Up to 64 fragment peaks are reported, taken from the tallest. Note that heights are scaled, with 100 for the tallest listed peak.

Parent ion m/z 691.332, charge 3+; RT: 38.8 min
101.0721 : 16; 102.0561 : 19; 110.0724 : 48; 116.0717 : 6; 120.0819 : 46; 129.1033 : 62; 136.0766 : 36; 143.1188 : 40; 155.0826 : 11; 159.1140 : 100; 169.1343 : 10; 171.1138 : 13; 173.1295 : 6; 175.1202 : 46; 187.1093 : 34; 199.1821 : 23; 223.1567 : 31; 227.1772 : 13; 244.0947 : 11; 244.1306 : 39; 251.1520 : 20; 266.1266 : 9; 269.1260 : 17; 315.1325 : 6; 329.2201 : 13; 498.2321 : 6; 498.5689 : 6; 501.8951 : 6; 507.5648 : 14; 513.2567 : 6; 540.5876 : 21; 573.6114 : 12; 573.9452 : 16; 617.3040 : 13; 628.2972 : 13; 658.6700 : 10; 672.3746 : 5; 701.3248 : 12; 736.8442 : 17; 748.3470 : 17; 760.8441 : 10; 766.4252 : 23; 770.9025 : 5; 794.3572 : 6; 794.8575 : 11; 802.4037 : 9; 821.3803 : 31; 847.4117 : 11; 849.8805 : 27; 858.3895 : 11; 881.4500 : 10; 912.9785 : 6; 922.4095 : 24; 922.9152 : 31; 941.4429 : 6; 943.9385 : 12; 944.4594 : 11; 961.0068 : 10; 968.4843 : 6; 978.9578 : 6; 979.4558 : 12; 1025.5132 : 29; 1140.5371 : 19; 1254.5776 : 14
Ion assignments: 175.1202 -> y1 +R; 766.4252 -> y6; 881.4500 -> y7 +D; 968.4843 -> y8 +S; 1025.5132 -> y9 +G; 513.2567 -> y9++; 1140.5371 -> y10 +D; 1254.5776 -> y11 +N; 701.3248 -> y12++ +F; 736.8442 -> y13++ +A; 794.3572 -> y14++ +D; 858.3895 -> y15++ +Q; 187.1093 -> b2 +SV; 244.1306 -> b3 +G; 849.8805 -> y15-NH3++; 159.1140 -> a2; 315.1325 -> int. QDA; 101.0721 -> immonium Q; 120.0819 -> immonium F
Peptide call: SVGIQDAFNDGSDSTFQKR
Conf.: very high, 99%
Runners-up: nothing close
Mods: none | Share of listed intensity explained: 39% | Backbone bonds with an ion: 13 of 18 | From protein: AT-rich interactive domain-containing protein 1A (ARID1A, O14497) | Taxon: Homo sapiens | Specificity: one end was not made by the enzyme | Residues the ladder does not order: S1-V2, S14-K18

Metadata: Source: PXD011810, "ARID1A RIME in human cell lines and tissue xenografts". Origin (species): Homo sapiens. Digestion was done with trypsin. Precursor fragmentation: HCD.